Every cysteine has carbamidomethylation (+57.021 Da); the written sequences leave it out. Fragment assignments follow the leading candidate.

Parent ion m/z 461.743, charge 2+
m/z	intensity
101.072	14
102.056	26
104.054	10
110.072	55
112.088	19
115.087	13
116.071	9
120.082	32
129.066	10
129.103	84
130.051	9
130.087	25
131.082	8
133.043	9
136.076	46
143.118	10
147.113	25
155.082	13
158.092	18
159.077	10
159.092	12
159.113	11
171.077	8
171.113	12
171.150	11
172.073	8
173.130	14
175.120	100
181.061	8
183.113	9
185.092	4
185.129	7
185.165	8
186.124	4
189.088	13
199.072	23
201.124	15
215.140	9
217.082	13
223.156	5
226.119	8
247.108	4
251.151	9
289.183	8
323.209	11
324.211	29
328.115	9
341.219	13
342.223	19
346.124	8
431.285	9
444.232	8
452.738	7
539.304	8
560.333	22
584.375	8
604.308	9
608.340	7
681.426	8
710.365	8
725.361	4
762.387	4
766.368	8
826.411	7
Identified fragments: a1 102.056, R-NH3 immonium 112.088, F immonium 120.082, b1 130.051, y1-NH3 158.092, y1 175.120, a2 189.088, b2-H2O 199.072, b2 217.082, y4(2+) 289.183, b3-H2O 328.115, b3 346.124, precursor-H2O(2+) 452.738, y4-NH3 560.333
Leading candidate: [+42.0106]-SSEVFRR
Conf.: 95%
Formula: C39H63N13O13
Calculated monoisotopic mass: 921.4668 Da
Bonds covered: 4 of 6
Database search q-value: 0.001
Measured neutral mass: 921.471 Da

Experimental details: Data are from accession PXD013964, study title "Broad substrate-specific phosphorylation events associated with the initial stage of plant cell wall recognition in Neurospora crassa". The biological source of the sample is Neurospora crassa. The peptides result from digestion with trypsin. Instrument for these spectra: Q Exactive.